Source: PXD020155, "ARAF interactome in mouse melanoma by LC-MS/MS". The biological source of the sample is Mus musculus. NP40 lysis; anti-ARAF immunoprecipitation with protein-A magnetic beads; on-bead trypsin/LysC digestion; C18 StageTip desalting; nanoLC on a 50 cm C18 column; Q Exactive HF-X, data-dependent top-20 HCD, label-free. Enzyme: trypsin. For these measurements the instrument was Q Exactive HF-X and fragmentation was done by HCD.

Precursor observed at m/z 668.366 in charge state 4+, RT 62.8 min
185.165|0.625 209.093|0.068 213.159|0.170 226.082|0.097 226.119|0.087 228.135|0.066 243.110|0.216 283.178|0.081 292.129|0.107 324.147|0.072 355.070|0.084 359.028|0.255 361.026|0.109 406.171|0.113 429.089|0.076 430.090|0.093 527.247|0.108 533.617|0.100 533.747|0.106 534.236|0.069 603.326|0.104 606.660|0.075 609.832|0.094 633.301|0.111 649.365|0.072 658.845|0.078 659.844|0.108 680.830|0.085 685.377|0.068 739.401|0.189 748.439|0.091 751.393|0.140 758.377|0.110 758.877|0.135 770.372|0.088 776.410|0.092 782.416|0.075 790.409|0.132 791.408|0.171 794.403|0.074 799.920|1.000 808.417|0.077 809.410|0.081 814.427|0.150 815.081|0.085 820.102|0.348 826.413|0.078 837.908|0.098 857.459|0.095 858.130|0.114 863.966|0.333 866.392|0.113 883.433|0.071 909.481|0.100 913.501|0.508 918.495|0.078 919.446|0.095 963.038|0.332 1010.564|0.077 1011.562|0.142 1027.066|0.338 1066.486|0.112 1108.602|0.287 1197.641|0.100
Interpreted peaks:
m/z 609.832: y(9)++
m/z 751.393: y(12)++ +PAD
m/z 799.920: y(13)++ +P
m/z 533.617: y(13)+++
m/z 863.966: y(14)++ +K
m/z 913.501: y(15)++ +V
m/z 963.038: y(16)++ +V
m/z 1027.066: y(17)++ +Q
m/z 1108.602: y(18)++ +Y
m/z 739.401: y(18)+++
m/z 820.102: y(20)+++ +NQ
m/z 213.159: b(2) +VI
m/z 791.408: y(13)-NH3++
m/z 185.165: a(2)
m/z 228.135: int IN
m/z 243.110: int NQ
m/z 292.129: int QY
m/z 406.171: int NQY
Possible identities:
#1 VINQYQVVKPPADRTAYLLYYR (high)
Monoisotopic mass: 2669.4330 Da; Observed mass: 2669.435 Da; Order not shown by the fragments: V1-I2, N3-Q4, P11-D13, R14-R22